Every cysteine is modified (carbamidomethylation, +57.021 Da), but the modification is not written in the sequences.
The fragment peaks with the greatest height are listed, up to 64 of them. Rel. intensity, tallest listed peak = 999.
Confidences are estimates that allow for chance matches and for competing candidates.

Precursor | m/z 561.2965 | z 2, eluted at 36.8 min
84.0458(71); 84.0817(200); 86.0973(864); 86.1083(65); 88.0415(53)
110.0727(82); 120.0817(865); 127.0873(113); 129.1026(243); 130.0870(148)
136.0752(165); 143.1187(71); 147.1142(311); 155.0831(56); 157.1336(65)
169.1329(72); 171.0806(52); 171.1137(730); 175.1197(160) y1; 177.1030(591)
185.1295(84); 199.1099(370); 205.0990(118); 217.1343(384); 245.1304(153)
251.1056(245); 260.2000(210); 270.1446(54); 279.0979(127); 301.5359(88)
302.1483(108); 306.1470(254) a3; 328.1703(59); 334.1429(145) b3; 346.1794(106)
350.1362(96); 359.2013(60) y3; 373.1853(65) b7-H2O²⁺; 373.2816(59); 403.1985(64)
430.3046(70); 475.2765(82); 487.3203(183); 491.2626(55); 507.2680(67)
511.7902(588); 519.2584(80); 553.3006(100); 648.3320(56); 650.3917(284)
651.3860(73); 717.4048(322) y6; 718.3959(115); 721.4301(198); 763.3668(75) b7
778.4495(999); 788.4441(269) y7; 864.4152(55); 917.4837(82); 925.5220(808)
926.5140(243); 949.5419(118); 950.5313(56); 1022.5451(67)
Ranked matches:
#1 TTMATRTSPR (prob. 0.55)
#2 LMIDLLCDK as its M+1 isotope (prob. 0.05)
#3 anything else (prob. 0.40)
More than one sequence is compatible with the scan.
Precursor neutral mass: 1120.578 Da

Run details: Sample from Homo sapiens. Sample conditions: material: kidney biopsy, formalin-fixed paraffin-embedded; clinical group: focal segmental glomerulosclerosis (children). Enzyme: trypsin. Instrument = Q Exactive HF; fragmentation = HCD.